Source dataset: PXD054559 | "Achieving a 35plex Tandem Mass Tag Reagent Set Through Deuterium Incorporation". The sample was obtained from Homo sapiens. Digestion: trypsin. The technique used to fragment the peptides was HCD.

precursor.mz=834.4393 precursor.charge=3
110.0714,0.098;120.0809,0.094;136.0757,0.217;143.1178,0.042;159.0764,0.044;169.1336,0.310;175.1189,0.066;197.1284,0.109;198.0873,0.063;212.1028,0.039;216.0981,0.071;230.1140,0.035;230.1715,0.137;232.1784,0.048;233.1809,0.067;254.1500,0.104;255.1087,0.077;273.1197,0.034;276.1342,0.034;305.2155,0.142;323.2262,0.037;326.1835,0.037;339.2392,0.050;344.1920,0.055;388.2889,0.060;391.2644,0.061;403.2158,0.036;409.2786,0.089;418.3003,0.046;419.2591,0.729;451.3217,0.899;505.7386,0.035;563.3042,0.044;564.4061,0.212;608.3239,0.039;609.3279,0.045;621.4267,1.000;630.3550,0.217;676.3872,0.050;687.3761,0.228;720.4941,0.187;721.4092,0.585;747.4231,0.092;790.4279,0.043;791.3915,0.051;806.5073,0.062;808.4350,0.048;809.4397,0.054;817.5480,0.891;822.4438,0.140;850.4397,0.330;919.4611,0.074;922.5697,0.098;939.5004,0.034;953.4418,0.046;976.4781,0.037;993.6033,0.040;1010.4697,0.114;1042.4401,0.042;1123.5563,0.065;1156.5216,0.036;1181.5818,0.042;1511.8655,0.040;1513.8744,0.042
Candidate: (tmtpro)-NPNGYCGLGGTGVSCPVGIK(tmtpro) (high)
Modified residues: a TMTpro tag on the N-terminus and a TMTpro tag on K20 | Chemical formula: C96[13C]14H179N25[15N]4O32S2 | Backbone bonds with an ion: 12 of 19 | Protein match: Mitochondrial peptide methionine sulfoxide reductase (MSRA, Q9UJ68) | Residues: 215-234 | Precursor neutral mass: 2500.296 Da | Residues the ladder does not order: P2-N3, G9-C15
Fragment assignments:
110.0714,0.098 unassigned;120.0809,0.094 unassigned;136.0757,0.217 imm(Y);143.1178,0.042 unassigned;159.0764,0.044 int. GT;169.1336,0.310 int. PV-CO;175.1189,0.066 unassigned;197.1284,0.109 int. PV;198.0873,0.063 int. GGT-H2O;212.1028,0.039 int. PN;216.0981,0.071 int. GGT;230.1140,0.035 unassigned;230.1715,0.137 unassigned;232.1784,0.048 unassigned;233.1809,0.067 unassigned;254.1500,0.104 int. PVG;255.1087,0.077 unassigned;273.1197,0.034 int. GGTG;276.1342,0.034 unassigned;305.2155,0.142 cleaved tag;323.2262,0.037 unassigned;326.1835,0.037 unassigned;339.2392,0.050 unassigned;344.1920,0.055 unassigned;388.2889,0.060 unassigned;391.2644,0.061 a1;403.2158,0.036 unassigned;409.2786,0.089 y5(2+);418.3003,0.046 unassigned;419.2591,0.729 b1;451.3217,0.899 y1;505.7386,0.035 unassigned;563.3042,0.044 unassigned;564.4061,0.212 y2;608.3239,0.039 unassigned;609.3279,0.045 unassigned;621.4267,1.000 y3;630.3550,0.217 b3;676.3872,0.050 unassigned;687.3761,0.228 b4;720.4941,0.187 y4;721.4092,0.585 unassigned;747.4231,0.092 unassigned;790.4279,0.043 unassigned;791.3915,0.051 unassigned;806.5073,0.062 unassigned;808.4350,0.048 unassigned;809.4397,0.054 unassigned;817.5480,0.891 y5;822.4438,0.140 a5;850.4397,0.330 b5;919.4611,0.074 unassigned;922.5697,0.098 unassigned;939.5004,0.034 unassigned;953.4418,0.046 b6;976.4781,0.037 unassigned;993.6033,0.040 unassigned;1010.4697,0.114 b7;1042.4401,0.042 unassigned;1123.5563,0.065 b8;1156.5216,0.036 unassigned;1181.5818,0.042 unassigned;1511.8655,0.040 unassigned;1513.8744,0.042 unassigned